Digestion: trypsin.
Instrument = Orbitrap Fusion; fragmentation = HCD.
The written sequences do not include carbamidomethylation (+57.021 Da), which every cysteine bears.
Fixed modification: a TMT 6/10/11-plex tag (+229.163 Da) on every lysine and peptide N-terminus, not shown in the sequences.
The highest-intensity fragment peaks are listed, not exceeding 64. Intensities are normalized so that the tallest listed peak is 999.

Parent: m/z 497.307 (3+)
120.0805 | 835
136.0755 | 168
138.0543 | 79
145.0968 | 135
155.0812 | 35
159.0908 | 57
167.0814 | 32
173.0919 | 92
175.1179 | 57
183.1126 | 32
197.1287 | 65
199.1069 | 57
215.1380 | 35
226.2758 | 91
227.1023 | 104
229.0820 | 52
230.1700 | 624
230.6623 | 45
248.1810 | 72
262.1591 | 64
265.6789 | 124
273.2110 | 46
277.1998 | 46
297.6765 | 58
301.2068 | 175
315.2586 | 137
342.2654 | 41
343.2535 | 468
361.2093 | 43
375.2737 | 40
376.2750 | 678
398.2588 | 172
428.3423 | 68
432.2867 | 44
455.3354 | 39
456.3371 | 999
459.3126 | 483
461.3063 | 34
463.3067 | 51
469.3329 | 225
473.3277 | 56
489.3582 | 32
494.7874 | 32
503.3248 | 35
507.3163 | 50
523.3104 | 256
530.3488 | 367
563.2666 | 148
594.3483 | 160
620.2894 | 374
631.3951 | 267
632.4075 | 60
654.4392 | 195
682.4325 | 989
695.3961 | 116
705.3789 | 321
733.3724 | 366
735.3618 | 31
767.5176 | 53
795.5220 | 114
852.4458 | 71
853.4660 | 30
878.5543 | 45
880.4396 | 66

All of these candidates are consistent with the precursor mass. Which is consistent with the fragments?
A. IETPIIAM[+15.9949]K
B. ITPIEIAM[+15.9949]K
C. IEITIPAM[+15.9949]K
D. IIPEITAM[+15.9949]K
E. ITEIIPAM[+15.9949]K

IIPEITAM[+15.9949]K, candidate D. Series b and y, matched ions: 6 for A, 7 for B, 6 for C, 10 for D and 6 for E.

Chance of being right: 99%
Fragment annotation: 376.2750 (y1) | 523.3104 (y2) | 262.1591 (y2++) | 594.3483 (y3) | 297.6765 (y3++) | 695.3961 (y4) | 343.2535 (b1) | 456.3371 (b2) | 682.4325 (b4) | 795.5220 (b5) | 459.3126 (y2-CH4SO) | 530.3488 (y3-CH4SO) | 265.6789 (y3-CH4SO++) | 631.3951 (y4-CH4SO) | 878.5543 (b6-H2O) | 315.2586 (a1) | 428.3423 (a2) | 654.4392 (a4) | 767.5176 (a5) | 230.1700 (tag ion)